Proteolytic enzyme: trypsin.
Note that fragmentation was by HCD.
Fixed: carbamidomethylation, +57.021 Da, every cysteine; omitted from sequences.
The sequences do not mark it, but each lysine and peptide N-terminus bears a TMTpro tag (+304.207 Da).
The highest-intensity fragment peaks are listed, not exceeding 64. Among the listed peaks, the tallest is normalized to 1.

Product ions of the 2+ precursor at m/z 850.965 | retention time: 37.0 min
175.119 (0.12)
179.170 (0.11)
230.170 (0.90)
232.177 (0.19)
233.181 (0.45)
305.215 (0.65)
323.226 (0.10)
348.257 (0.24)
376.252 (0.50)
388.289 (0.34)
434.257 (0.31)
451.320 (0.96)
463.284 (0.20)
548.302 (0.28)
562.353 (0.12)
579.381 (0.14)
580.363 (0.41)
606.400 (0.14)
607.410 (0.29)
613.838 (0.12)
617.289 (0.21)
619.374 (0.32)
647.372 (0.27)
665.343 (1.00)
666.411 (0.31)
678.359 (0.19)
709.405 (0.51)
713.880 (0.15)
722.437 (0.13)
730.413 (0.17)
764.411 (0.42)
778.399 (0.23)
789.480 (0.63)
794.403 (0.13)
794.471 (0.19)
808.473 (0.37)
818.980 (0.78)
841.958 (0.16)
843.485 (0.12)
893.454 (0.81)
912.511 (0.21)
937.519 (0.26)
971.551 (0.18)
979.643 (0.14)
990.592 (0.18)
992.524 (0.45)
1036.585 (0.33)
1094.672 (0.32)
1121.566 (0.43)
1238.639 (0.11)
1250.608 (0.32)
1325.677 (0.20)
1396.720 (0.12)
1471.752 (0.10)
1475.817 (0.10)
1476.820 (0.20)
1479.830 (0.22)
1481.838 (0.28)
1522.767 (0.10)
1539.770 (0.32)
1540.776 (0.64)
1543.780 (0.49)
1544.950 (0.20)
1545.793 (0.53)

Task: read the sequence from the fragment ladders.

The precursor appears at m/z 850.965 with charge 2+; its neutral mass is 1699.915 Da.

The y ladder begins at 19.018 (water plus a proton) and is read from the C-terminus:
y1 451.320: +432.302 = K(+304.21)
y2 580.363: +129.043 = E
y3 709.405: +129.042 = E
y4 808.473: +99.068 = V
y5 937.519: +129.046 = E
y6 1036.585: +99.066 = V
y8 1238.639: +202.054 = possibly D + S
y9 1325.677: +87.038 = S
From the end of the y ladder to the whole peptide (MH+): 375.25 = A with the terminal +304.21

b ions in order from the N-terminus, measured from a proton (1.007):
b1 376.252: +375.245 = A with the terminal +304.21
b2 463.284: +87.032 = S
b4 665.343: +202.059 = possibly A + M, or D + S
b5 764.411: +99.068 = V
b6 893.454: +129.043 = E
b7 992.524: +99.070 = V
b8 1121.566: +129.042 = E
b9 1250.608: +129.042 = E
Step from the final b ion to the whole peptide (MH+ - H2O): 432.30 = K(+304.21)

These steps get as far as AS[gap 202.059]VEVEEK, leaving the gaps open.

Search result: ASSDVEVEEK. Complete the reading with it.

- SD: calculated 202.059, observed 202.059
Total: 1699.913 Da calculated, 1699.915 Da from the precursor.

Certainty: confident
Peak labels:
305.215 whole tag
348.257 a1
376.252 b1
451.320 y1
463.284 b2
562.353 y2-H2O
580.363 y2
665.343 b4
709.405 y3
764.411 b5
808.473 y4
841.958 p-H2O^2+
893.454 b6
937.519 y5
992.524 b7
1036.585 y6
1121.566 b8
1238.639 y8
1250.608 b9
1325.677 y9